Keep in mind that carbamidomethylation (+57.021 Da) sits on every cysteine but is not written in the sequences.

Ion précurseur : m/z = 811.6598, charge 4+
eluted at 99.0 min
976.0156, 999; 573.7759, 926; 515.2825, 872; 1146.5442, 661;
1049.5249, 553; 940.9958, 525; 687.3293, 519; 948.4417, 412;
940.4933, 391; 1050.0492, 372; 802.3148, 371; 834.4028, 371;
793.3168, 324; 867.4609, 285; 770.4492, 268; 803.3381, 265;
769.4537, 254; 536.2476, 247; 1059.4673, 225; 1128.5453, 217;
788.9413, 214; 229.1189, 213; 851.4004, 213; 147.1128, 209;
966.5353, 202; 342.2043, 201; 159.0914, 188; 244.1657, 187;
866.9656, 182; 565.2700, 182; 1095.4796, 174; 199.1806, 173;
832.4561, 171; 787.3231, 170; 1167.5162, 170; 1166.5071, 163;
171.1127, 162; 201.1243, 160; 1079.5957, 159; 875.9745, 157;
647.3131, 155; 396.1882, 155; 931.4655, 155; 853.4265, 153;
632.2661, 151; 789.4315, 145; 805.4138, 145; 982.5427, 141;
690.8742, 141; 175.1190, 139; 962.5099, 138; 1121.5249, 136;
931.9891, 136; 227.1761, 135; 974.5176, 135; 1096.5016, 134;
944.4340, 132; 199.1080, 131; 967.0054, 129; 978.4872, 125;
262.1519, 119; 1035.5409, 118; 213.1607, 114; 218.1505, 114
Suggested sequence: LLDKFIEDARVLYSSEAFPTNFGDPEAAK, 99%
PTMs: none
Calculated monoisotopic mass: 3242.6136 Da
Explained intensity: 58%
Protein: Endopin 1b (SERPINA3-3, A0A452DJA9)
Residues: 143-171
Neutral mass: 3242.610 Da
Fragment assignments:
147.1128: y1
171.1127: PT-CO internal
199.1080: PT internal
199.1806: a2
201.1243: y2-NH3
213.1607: VL internal
218.1505: y2
227.1761: b2
229.1189: LD internal
342.2043: b3
515.2825: y5
573.7759: y11(2+)
632.2661: PTNFGD internal
647.3131: y12(2+)
687.3293: y7
788.9413: b13(2+)
832.4561: b14(2+)
834.4028: y8
866.9656: b15-H2O(2+)
867.4609: b15-NH3(2+)
875.9745: b15(2+)
931.9891: b16-NH3(2+)
940.4933: b16(2+)
940.9958: b16(2+) 13C
948.4417: y9
967.0054: b17-H2O(2+)
974.5176: b8
976.0156: b17(2+)
1128.5453: y11-H2O
1146.5442: y11

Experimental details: Biological source: Bos taurus. The sample: material: testes parenchyma. Protein cleavage by trypsin. Setup: Q Exactive, HCD.